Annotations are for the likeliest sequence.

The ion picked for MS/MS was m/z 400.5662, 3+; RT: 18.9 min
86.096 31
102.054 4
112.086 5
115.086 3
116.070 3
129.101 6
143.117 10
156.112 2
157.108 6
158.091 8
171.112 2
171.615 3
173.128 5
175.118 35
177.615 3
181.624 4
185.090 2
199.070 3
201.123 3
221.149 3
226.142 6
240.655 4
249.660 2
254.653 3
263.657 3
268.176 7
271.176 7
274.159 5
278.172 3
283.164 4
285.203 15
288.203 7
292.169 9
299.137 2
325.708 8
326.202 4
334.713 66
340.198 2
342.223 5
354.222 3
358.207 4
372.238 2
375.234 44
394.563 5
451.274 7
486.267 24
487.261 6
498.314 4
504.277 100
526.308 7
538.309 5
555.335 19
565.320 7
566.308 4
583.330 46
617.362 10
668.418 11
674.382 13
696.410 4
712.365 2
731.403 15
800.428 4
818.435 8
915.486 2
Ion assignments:
y_1 +R	175.118
y_2 +L	288.203
y_3 +S	375.234
y_4 +E	504.277
y_5 +I	617.362
y_6 +G	674.382
y_7 +G	731.403
y_8 +S	818.435
y_9 +P	915.486
b_2 +RK	285.203
b_5 +PSG	526.308
b_5++	263.657
b_6 +G	583.330
b_6++	292.169
b_7 +I	696.410
y_1-H2O	157.108
y_1-NH3	158.091
y_2-NH3	271.176
y_3-NH3	358.207
y_4-H2O	486.267
y_8-H2O	800.428
b_2-NH3	268.176
b_4-H2O	451.274
b_4-H2O++	226.142
b_5-H2O++	254.653
b_6-H2O	565.320
b_6-NH3	566.308
b_6-H2O++	283.164
b_7-NH3++	340.198
a_5	498.314
a_6	555.335
a_7	668.418
p-H2O+++	394.563
int GI-CO	143.117
int GI	171.112
int SL-CO	173.128
int PS	185.090
int SL	201.123
imm(L/I)	86.096
imm(E)	102.054
imm(R-NH3)	112.086
Proposed sequence: RKPSGGIESLR (confidence 99%)
Modified residues: none | Calculated mass: 1198.6782 Da | Precursor mass error: -1.2 ppm | Bonds covered: 9 of 10 | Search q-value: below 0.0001 | Precursor neutral mass: 1198.677 Da | Order not shown by the fragments: R1-K2

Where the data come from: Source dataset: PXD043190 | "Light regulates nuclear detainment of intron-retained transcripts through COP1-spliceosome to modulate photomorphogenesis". Species sampled: Arabidopsis thaliana. Sample details: genotype: DCS2 overexpression (YFP tag); treatment: immunoprecipitation bait DCS2 (YFP tag). The sample was digested using trypsin. MS2 spectra: HCD, acquired on Orbitrap Fusion.